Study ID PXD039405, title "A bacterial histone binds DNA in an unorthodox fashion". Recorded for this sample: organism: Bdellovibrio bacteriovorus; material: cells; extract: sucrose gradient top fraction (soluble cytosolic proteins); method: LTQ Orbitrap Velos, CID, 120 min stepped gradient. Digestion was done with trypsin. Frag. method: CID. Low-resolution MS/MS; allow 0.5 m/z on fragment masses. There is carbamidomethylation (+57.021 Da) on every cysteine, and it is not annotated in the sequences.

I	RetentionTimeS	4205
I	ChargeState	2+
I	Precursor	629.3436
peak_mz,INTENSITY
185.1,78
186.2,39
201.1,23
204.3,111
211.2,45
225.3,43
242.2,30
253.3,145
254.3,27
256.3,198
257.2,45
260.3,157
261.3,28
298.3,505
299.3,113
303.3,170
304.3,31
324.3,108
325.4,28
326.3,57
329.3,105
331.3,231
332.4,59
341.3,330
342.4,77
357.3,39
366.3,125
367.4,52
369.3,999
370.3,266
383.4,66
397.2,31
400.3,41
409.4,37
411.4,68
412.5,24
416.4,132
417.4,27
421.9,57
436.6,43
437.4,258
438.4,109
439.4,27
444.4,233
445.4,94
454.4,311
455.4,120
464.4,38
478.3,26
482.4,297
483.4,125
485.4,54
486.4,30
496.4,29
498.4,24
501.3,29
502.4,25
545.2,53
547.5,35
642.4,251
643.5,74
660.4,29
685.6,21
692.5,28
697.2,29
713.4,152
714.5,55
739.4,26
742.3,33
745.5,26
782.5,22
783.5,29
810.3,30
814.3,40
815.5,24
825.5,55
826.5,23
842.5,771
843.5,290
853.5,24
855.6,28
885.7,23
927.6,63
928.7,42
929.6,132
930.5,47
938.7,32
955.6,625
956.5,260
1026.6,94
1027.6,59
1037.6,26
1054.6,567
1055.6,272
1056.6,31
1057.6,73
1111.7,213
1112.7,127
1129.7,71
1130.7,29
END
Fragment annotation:
mz,ion
204.3,y2 +GK
303.3,y3 +V
416.4,y4 +I
745.5,y7 +EAE
929.6,y9 +AL
329.3,b3 +RGD
400.3,b4 +A
642.4,b6 +LE
713.4,b7 +A
842.5,b8 +E
955.6,b9 +I
1054.6,b10 +V
1111.7,b11 +G
496.4,b5-NH3
825.5,b8-NH3
1037.6,b10-NH3
485.4,a5
927.6,a9
1026.6,y10-H2O or a10
417.4,y4 iso1
643.5,b6 iso1
714.5,b7 iso1
826.5,b8-NH3 iso1
843.5,b8 iso1
930.5,y9 iso1
956.5,b9 iso1
1055.6,b10 iso1
1112.7,b11 iso1
Hits:
* RGDALEAEIVGK - secure, 99%
Modified residues: none
Molecular formula: C53H92N16O19
Monoisotopic mass: 1256.6725 Da
Intensity explained: 41%
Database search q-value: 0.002
Protein match: Fumarylacetoacetase-like C-terminal domain-containing protein (B9G79_12510, A0A1Z3NA27)
Protein's organism: Bdellovibrio bacteriovorus
Observed mass: 1256.673 Da
Residues the ladder does not order: R1-D3